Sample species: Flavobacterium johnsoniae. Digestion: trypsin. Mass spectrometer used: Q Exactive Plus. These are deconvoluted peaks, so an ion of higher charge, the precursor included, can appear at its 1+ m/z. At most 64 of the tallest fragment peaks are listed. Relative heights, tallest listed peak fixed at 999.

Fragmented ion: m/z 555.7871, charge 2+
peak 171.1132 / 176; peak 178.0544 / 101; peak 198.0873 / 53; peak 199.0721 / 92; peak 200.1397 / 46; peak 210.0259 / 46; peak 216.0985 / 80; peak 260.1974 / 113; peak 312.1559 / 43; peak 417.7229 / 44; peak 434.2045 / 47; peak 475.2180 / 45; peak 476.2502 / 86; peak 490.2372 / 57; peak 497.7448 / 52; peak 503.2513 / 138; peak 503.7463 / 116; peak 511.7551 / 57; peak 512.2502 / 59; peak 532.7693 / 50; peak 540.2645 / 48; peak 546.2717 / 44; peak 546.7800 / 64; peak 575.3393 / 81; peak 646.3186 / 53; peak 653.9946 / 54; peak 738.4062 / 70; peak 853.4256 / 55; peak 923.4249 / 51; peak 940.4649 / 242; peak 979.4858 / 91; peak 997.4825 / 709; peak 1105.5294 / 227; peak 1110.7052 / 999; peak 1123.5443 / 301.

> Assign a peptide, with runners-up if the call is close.
IGSDYTVDLK (prob. 99%)

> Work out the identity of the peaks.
{"y2": 260.20, "y5": 575.34, "y6": 738.41, "y7": 853.43, "y8": 940.46, "y9": 997.48, "b2": 171.11, "y8-NH3": 923.42, "y9-H2O": 979.49, "y9-H2O^2": 490.24, "parent-H2O^2": 546.78}

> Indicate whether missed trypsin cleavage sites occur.
Zero missed sites.

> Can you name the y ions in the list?
y2, y5, y6, y7, y8 and y9.

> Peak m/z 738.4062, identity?
That peak, m/z 738.4062, is y6: the last 6 residues (YTVDLK), charge 1+.

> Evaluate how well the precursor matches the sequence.
The calculated m/z comes out at 555.7875, for an error of -0.7 ppm.